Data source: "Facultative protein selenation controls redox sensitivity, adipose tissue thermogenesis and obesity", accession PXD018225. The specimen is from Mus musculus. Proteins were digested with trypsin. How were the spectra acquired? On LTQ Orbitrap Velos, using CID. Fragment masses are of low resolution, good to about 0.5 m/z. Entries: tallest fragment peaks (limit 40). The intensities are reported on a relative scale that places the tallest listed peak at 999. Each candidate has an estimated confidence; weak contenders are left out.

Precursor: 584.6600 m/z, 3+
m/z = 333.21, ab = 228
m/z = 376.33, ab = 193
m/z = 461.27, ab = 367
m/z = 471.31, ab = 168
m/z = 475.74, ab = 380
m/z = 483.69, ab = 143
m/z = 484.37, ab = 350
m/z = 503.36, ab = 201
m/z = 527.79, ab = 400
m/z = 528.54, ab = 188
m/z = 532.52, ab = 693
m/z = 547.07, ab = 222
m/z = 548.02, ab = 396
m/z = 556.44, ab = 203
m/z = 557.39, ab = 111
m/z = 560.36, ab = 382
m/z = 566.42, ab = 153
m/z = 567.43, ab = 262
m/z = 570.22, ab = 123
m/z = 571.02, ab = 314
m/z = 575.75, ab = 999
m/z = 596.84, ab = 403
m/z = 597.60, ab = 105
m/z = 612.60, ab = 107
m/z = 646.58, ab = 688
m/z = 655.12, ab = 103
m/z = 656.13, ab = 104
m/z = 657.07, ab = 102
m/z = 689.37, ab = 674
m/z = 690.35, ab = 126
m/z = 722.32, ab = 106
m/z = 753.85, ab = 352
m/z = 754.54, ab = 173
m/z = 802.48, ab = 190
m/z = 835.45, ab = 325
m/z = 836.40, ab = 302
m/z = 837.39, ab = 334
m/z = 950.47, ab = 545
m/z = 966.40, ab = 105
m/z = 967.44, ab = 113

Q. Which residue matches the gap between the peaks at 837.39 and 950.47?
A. gap=113.08; residue=leucine or isoleucine (L/I); residue mass=113.08

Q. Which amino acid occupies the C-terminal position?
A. Arginine, symbol R.

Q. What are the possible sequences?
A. (tmt)-TIFMDLIEVQSAR, probability 99%

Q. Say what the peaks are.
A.
333.21: y(3)
461.27: y(4)
560.36: y(5)
689.37: y(6)
802.48: y(7)
655.12: y(11)^2+
722.32: b(4)
837.39: b(5)
950.47: b(6)
475.74: b(6)^2+
532.52: b(7)^2+
596.84: b(8)^2+
646.58: b(9)^2+
753.85: b(11)^2+
690.35: y(6) 13C